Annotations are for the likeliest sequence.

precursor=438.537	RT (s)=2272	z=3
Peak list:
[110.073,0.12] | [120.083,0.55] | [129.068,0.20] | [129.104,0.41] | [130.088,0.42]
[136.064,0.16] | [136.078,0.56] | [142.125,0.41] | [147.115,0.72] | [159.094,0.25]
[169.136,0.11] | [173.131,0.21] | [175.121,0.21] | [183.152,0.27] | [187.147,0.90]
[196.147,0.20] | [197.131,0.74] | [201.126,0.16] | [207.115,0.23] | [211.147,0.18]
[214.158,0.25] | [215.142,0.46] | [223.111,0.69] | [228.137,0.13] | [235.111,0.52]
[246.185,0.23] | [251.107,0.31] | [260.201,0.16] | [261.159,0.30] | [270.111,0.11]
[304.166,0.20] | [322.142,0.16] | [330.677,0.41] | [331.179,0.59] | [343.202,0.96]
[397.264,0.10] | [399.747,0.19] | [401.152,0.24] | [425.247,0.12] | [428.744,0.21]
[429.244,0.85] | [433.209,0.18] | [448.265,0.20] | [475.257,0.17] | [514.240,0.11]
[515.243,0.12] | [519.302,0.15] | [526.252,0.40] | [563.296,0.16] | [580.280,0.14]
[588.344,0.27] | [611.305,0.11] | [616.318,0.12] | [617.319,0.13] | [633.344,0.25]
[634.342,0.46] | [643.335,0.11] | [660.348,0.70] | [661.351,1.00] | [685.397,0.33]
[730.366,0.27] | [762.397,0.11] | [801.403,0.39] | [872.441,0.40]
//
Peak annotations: y1 +R (175.121); y2 +E (304.166); y3 +E (433.209); y4 +F (580.280); y8(2+) (526.252); a2 (235.111); imm. F (120.083)
Candidate peptides: {"DFDREAFEER": 0.90}
Monoisotopic mass: 1312.5684 Da
Bonds covered: 5 of 9
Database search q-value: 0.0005
Protein: Peptidase T (pepT, A0A1D2LGF3)
Organism: Brochothrix thermosphacta

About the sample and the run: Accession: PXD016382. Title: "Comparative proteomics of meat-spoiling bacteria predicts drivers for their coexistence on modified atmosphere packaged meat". The sample: material: bacterial cells; medium: meat simulation medium; time: exponential growth phase. enzyme=trypsin. Instrument used: Q Exactive HF-X. Fragmentation used: HCD.